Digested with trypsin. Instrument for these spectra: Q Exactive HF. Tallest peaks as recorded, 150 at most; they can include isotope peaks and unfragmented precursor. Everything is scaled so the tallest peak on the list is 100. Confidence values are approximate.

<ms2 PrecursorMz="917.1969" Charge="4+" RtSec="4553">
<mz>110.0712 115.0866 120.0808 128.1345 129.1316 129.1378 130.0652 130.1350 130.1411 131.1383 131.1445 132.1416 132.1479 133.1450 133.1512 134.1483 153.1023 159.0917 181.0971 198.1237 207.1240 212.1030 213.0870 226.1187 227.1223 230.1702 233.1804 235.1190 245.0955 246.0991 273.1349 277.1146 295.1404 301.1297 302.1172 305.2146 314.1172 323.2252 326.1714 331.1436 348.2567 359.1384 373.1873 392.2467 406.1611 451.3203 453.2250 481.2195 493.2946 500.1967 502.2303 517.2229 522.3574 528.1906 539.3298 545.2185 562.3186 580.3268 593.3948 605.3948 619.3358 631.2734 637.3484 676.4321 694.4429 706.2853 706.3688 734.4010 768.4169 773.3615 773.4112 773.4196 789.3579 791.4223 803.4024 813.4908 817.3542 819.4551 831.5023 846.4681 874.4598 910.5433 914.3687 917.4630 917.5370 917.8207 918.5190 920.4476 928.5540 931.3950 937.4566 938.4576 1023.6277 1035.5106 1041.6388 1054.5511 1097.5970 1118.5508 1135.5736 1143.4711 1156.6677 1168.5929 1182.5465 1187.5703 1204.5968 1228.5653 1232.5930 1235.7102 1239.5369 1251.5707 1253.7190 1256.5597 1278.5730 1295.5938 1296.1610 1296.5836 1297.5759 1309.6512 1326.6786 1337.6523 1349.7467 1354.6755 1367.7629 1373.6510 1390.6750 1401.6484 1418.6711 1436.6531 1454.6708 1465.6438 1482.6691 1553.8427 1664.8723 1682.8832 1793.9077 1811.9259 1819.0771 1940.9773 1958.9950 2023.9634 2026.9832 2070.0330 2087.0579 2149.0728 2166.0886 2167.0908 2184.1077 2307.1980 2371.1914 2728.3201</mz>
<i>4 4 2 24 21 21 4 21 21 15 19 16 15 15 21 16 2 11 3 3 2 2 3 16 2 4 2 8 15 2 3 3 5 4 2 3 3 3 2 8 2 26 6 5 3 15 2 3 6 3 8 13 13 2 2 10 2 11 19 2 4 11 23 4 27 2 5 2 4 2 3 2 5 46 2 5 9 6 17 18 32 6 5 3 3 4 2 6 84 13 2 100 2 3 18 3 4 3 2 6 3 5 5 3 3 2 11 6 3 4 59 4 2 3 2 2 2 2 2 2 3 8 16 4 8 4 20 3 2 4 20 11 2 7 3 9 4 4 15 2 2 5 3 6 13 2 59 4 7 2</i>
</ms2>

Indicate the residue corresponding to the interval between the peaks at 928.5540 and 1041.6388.
The distance between the peaks is 113.0848, which fits the residue mass of leucine or isoleucine (L/I), 113.0841.

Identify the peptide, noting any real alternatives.
(tmtpro)-STSGPGM(ox)PM(ox)NWPQFEEWNPDLPHTAAK(tmtpro), probability 99%

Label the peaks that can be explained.
110.0712 (imm. H) | 120.0808 (imm. F) | 128.1345 (reporter ion) | 129.1316 (reporter ion) | 129.1378 (reporter ion) | 130.1350 (reporter ion) | 130.1411 (reporter ion) | 131.1383 (reporter ion) | 131.1445 (reporter ion) | 132.1416 (reporter ion) | 132.1479 (reporter ion) | 133.1450 (reporter ion) | 133.1512 (reporter ion) | 134.1483 (reporter ion) | 159.0917 (imm. W) | 198.1237 (int(PQ-CO)) | 207.1240 (int(PH-CO)) | 212.1030 (int(NP)) | 213.0870 (int(PD)) | 226.1187 (int(PQ)) | 227.1223 (int(PQ) M+1) | 235.1190 (int(PH)) | 245.0955 (int(M(ox)P)) | 246.0991 (int(M(ox)P) M+1) | 273.1349 (int(NW-CO)) | 301.1297 (int(NW)) | 302.1172 (int(PGM(ox))) | 305.2146 (whole tag) | 326.1714 (int(PDL)) | 359.1384 (int(PM(ox)N)) | 373.1873 (int(PQF)) | 392.2467 (b(1)) | 406.1611 (int(FEE)) | 451.3203 (y(1)) | 493.2946 (b(2)) | 502.2303 (int(PQFE)) | 522.3574 (y(2)) | 545.2185 (int(PM(ox)NW)) | 562.3186 (b(3)-H2O) | 580.3268 (b(3)) | 593.3948 (y(3)) | 619.3358 (b(4)-H2O) | 631.2734 (int(PQFEE)) | 637.3484 (b(4)) | 676.4321 (y(4)-H2O) | 694.4429 (y(4)) | 734.4010 (b(5)) | 768.4169 (y(11)-H2O++) | 773.4112 (b(6)-H2O) | 791.4223 (b(6)) | 813.4908 (y(5)-H2O) | 817.3542 (int(PQFEEW)) | 831.5023 (y(5)) | 874.4598 (b(7)-CH4SO) | 910.5433 (y(6)-H2O) | 920.4476 (b(7)-H2O) | 928.5540 (y(6)) | 938.4576 (b(7)) | 1023.6277 (y(7)-H2O) | 1035.5106 (b(8)) | 1041.6388 (y(7)) | 1118.5508 (b(9)-CH4SO) | 1156.6677 (y(8)) | 1182.5465 (b(9)) | 1232.5930 (b(10)-CH4SO) | 1235.7102 (y(9)-H2O) | 1253.7190 (y(9)) | 1278.5730 (b(10)-H2O) | 1349.7467 (y(10)-H2O) | 1367.7629 (y(10)) | 1418.6711 (b(11)-CH4SO) | 1454.6708 (a(11)) | 1465.6438 (b(11)-NH3) | 1482.6691 (b(11)) | 1553.8427 (y(11)) | 1664.8723 (y(12)-H2O) | 1682.8832 (y(12)) | 1793.9077 (y(13)-H2O) | 1811.9259 (y(13)) | 1940.9773 (y(14)-H2O) | 1958.9950 (y(14)) | 2070.0330 (y(15)-NH3) | 2087.0579 (y(15)) | 2166.0886 (y(16)-H2O) | 2167.0908 (y(16)-H2O M+1) | 2184.1077 (y(16)) | 2728.3201 (y(20))